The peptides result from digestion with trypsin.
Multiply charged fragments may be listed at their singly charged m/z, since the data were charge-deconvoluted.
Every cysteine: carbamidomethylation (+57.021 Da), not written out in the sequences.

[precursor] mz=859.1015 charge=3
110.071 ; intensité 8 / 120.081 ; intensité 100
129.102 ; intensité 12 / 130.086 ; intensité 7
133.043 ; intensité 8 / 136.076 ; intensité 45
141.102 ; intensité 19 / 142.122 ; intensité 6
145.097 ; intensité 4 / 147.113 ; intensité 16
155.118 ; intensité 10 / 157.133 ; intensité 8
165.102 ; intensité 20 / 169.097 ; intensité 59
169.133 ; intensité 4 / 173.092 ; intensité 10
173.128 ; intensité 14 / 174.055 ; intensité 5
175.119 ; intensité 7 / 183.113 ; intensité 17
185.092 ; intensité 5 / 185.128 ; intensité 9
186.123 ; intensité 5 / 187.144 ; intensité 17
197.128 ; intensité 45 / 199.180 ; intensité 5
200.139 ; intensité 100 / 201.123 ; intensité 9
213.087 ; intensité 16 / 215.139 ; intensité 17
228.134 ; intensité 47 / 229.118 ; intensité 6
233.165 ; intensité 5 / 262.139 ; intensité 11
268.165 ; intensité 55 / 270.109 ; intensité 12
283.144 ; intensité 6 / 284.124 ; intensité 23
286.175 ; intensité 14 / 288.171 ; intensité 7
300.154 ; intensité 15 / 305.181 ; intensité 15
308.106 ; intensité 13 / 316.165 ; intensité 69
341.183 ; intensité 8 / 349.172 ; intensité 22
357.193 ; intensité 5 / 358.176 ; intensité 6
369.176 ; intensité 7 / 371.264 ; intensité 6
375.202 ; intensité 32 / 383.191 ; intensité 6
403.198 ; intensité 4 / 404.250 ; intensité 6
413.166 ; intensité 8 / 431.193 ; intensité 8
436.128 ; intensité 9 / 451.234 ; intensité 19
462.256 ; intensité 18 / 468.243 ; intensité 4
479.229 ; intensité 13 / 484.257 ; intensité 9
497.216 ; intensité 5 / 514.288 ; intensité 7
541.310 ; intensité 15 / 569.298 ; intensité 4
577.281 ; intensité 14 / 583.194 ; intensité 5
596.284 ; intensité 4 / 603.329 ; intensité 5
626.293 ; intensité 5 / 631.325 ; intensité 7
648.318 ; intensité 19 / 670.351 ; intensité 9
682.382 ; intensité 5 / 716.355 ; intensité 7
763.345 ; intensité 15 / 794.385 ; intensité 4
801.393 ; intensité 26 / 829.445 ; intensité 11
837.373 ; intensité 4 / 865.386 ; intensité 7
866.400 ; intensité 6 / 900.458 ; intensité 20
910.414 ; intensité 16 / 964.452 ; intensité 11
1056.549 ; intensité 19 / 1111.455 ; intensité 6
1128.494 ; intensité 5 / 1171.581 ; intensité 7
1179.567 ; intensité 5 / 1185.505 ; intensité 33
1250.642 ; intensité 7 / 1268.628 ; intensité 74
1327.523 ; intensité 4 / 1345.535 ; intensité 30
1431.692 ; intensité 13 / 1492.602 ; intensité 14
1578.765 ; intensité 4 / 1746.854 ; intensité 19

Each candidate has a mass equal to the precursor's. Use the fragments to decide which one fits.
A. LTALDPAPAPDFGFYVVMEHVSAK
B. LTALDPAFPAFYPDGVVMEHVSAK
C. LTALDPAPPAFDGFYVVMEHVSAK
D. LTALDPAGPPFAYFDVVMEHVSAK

B fits best. In terms of matched b and y ions, the counts are 12 for A, 20 for B, 12 for C and 13 for D.

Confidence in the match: 99%
Labelled peaks: 120.081 Imm-F | 200.139 y2-H2O | 1268.628 y12 | 316.165 internal PAF | 268.165 b3-H2O | 197.128 b2-H2O | 136.076 Imm-Y | 801.393 y7 | 284.124 internal DPA | 900.458 y8 | 1746.854 y16 | 1056.549 y10 | 215.139 b2 | 187.144 a2 | 147.113 y1 | 541.310 y5 | 300.154 internal ALD | 305.181 y3 | 286.175 b3 | 577.281 y11-H2O++ | 479.229 internal PAFY | 1431.692 y13 | 270.109 internal PDG | 129.102 y1-H2O | 829.445 b8 | 670.351 y6 | 484.257 internal PAFPA | 201.123 y2-NH3 | 110.071 Imm-H | 431.193 internal DPAF | 716.355 y13++ | 130.086 y1-NH3 | 1171.581 y11 | 631.325 internal PAFPAF | 369.176 internal PDGV | 514.288 b5 | 404.250 y4 | 1179.567 b22++ | 497.216 internal VMEH | 682.382 b7 | 468.243 internal PDGVV | 1578.765 y14